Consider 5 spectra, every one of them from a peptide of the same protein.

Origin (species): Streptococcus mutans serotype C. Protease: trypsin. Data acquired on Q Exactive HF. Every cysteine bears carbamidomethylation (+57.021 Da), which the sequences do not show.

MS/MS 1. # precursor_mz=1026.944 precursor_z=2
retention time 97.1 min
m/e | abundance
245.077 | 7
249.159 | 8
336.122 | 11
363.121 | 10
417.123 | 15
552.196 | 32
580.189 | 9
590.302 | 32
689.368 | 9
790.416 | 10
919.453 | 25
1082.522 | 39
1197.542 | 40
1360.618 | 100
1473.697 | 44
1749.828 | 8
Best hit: DEDGYIYDYETVGNFPR (confidence 99%)
Peak labels: [(1360.62, "y(11)"), (1473.70, "y(12)"), (1197.54, "y(10)"), (1082.52, "y(9)"), (590.30, "y(5)"), (919.45, "y(8)"), (417.12, "b(4)"), (790.42, "y(7)"), (689.37, "y(6)"), (580.19, "b(5)"), (245.08, "b(2)")]

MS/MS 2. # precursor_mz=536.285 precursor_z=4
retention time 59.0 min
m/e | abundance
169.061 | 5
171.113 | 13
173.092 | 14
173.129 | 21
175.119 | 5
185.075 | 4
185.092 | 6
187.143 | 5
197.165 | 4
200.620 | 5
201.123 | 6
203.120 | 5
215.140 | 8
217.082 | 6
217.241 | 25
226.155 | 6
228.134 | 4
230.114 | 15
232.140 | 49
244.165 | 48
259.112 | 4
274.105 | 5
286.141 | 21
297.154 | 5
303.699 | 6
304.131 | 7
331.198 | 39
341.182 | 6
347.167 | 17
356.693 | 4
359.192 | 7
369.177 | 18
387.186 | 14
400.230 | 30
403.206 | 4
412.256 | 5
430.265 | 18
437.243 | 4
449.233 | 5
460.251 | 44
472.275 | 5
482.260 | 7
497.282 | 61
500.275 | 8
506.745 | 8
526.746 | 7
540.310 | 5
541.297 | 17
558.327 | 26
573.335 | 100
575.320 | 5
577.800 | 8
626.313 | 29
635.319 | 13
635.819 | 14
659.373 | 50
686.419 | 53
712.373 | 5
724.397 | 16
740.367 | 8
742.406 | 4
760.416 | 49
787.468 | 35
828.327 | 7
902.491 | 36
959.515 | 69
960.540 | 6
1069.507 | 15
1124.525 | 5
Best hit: KLDFAHANDGISLTTQVSPK (confidence 99%)
Peak labels: [(659.37, "y(6)"), (760.42, "y(7)"), (244.17, "y(2)"), (331.20, "y(3)"), (626.31, "b(12)-H2O^2+"), (558.33, "y(5)"), (430.27, "y(4)"), (541.30, "y(5)-NH3"), (1069.51, "b(10)"), (635.82, "b(12)^2+ iso1"), (635.32, "b(12)^2+"), (506.75, "b(9)^2+"), (526.75, "b(10)-NH3^2+"), (960.54, "y(9)"), (226.16, "y(2)-H2O"), (575.32, "b(5)"), (449.23, "b(8)^2+"), (412.26, "y(4)-H2O"), (712.37, "b(6)"), (540.31, "y(5)-H2O"), (742.41, "y(7)-H2O"), (356.69, "b(6)^2+")]
Probably co-isolated: LGDTLLIDGR, 2+, precursor 536.80. Ions: b(2) 171.11, y(1) 175.12, y(2) 232.14, b(3) 286.14, y(3) 347.17, b(4) 387.19, y(4) 460.25, b(5) 500.28, y(5) 573.34, y(6) 686.42, y(7) 787.47, y(8) 902.49, y(9) 959.52

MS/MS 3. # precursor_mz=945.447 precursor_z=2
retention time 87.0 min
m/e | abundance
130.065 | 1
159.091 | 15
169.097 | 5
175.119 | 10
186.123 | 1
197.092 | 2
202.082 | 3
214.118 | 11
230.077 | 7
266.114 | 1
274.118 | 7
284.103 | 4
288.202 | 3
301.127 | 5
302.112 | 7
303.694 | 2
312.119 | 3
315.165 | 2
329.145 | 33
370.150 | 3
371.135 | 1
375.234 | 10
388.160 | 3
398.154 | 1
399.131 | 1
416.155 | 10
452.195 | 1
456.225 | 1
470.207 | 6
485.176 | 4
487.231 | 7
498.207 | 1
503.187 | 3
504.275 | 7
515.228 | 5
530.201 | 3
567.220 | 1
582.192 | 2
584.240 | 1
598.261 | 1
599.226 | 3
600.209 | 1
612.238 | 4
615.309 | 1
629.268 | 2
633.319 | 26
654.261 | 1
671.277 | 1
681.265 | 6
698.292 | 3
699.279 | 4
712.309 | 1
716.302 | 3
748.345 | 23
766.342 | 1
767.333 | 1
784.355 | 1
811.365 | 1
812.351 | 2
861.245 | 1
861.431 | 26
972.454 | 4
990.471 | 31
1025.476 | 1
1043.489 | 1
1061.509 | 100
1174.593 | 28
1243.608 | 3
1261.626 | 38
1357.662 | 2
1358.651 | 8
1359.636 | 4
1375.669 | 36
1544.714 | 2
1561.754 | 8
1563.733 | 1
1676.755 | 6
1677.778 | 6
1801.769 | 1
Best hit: VNDWNSIAEIDEESIR (confidence 99%)
Peak labels: [(1061.51, "y(9)"), (1261.63, "y(11)"), (1375.67, "y(12)"), (329.15, "b(3)"), (990.47, "y(8)"), (1174.59, "y(10)"), (633.32, "y(5)"), (861.43, "y(7)"), (748.35, "y(6)"), (159.09, "imm(W)"), (214.12, "b(2)"), (375.23, "y(3)"), (175.12, "y(1)"), (416.16, "int. NDW"), (1358.65, "y(12)-NH3"), (1561.75, "y(13)"), (504.28, "y(4)"), (302.11, "int. DW"), (487.23, "y(8)-NH3^2+"), (230.08, "int. ND"), (274.12, "int. DW-CO"), (301.13, "int. WN"), (515.23, "b(4)"), (699.28, "b(6)-NH3"), (612.24, "b(5)-NH3"), (972.45, "y(8)-H2O"), (312.12, "b(3)-NH3"), (698.29, "b(6)-H2O"), (530.20, "int. NDWN"), (388.16, "int. WNS"), (370.15, "int. WNS-H2O"), (716.30, "b(6)"), (202.08, "int. NS"), (1243.61, "y(11)-H2O"), (288.20, "y(2)"), (503.19, "int. DWNS"), (812.35, "b(7)-NH3"), (197.09, "b(2)-NH3"), (629.27, "b(5)"), (1357.66, "y(12)-H2O"), (1544.71, "y(13)-NH3"), (315.17, "int. NSI"), (1043.49, "y(9)-H2O"), (186.12, "a(2)"), (615.31, "y(5)-H2O"), (811.37, "b(7)-H2O")]

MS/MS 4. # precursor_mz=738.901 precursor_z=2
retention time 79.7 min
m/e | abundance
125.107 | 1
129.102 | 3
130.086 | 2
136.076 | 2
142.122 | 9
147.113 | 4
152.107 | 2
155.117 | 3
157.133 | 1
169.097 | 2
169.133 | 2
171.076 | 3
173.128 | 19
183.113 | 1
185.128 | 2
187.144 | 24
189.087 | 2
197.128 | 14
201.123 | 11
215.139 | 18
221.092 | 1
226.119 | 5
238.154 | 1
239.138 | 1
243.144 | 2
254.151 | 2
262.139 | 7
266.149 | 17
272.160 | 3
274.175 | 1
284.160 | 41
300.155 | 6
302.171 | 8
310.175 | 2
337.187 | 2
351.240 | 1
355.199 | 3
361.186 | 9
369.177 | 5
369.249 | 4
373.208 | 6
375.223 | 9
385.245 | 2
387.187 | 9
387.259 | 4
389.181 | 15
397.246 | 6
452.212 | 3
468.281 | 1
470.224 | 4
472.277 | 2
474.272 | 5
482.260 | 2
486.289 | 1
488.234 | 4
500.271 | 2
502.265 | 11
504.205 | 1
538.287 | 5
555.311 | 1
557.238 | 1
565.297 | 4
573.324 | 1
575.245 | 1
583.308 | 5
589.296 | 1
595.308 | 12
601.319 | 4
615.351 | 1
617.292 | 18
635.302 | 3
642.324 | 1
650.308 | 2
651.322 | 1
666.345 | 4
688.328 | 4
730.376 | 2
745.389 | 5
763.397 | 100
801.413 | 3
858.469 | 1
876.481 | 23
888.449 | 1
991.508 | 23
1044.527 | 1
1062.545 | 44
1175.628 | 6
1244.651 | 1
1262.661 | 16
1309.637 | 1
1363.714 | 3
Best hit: ITSIADIPAGYIDK (confidence 99%)
Peak labels: [(763.40, "y(7)"), (1062.55, "y(10)"), (284.16, "b(3)-H2O"), (187.14, "a(2)"), (991.51, "y(9)"), (876.48, "y(8)"), (173.13, "int. SI-CO"), (215.14, "b(2)"), (617.29, "int. PAGYID"), (1262.66, "y(12)"), (389.18, "int. PAGY"), (197.13, "b(2)-H2O"), (595.31, "y(5)"), (502.27, "int. PAGYI"), (201.12, "int. SI"), (375.22, "y(3)"), (387.19, "int. SIAD"), (302.17, "b(3)"), (262.14, "y(2)"), (1175.63, "y(11)"), (373.21, "int. TSIA"), (300.16, "int. IAD"), (397.25, "b(4)-H2O"), (538.29, "y(4)"), (226.12, "int. PAG"), (745.39, "y(7)-H2O"), (583.31, "b(6)-H2O"), (666.35, "y(6)"), (601.32, "b(6)"), (147.11, "y(1)"), (129.10, "y(1)-H2O"), (1363.71, "y(13)"), (272.16, "int. SIA"), (171.08, "int. TS-H2O"), (189.09, "int. TS"), (185.13, "int. IA"), (136.08, "imm(Y)"), (169.10, "int. PA"), (130.09, "y(1)-NH3"), (254.15, "int. SIA-H2O"), (183.11, "int. SI-H2O"), (486.29, "b(5)"), (157.13, "int. IA-CO"), (221.09, "int. GY"), (468.28, "b(5)-H2O"), (573.32, "a(6)"), (858.47, "y(8)-H2O"), (1044.53, "y(10)-H2O"), (274.18, "a(3)"), (1244.65, "y(12)-H2O")]

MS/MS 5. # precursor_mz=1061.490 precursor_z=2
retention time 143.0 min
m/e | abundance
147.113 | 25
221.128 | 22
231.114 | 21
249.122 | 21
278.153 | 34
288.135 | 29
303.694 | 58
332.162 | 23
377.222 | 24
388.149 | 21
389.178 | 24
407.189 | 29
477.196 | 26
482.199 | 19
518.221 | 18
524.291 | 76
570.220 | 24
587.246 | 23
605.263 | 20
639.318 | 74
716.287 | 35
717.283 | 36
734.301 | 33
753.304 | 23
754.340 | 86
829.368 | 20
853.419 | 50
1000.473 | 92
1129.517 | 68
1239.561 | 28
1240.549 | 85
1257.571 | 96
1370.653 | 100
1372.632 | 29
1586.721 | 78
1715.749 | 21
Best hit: GTFTESEIQEFVDDFVMK (confidence 99%)
Peak labels: [(1370.65, "y(11)"), (1257.57, "y(10)"), (1000.47, "y(8)"), (754.34, "y(6)"), (1240.55, "y(10)-NH3"), (1586.72, "y(13)"), (524.29, "y(4)"), (639.32, "y(5)"), (1129.52, "y(9)"), (853.42, "y(7)"), (278.15, "y(2)"), (734.30, "b(7)-H2O"), (407.19, "b(4)"), (288.14, "b(3)-H2O"), (1239.56, "y(10)-H2O"), (477.20, "int. FVDD"), (147.11, "y(1)"), (377.22, "y(3)"), (389.18, "b(4)-H2O"), (221.13, "int. TF-CO"), (249.12, "int. TF"), (1715.75, "y(14)"), (231.11, "int. VM"), (605.26, "b(6)-H2O"), (518.22, "b(5)-H2O")]

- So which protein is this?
  Formate acetyltransferase (pfl, Q59934).

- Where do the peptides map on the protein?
  ITSIADIPAGYIDK (79-92), VNDWNSIAEIDEESIR (198-213), GTFTESEIQEFVDDFVMK (289-306), DEDGYIYDYETVGNFPR (549-565), KLDFAHANDGISLTTQVSPK (664-683).

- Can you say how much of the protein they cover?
  85 of 775 residues covered (11%).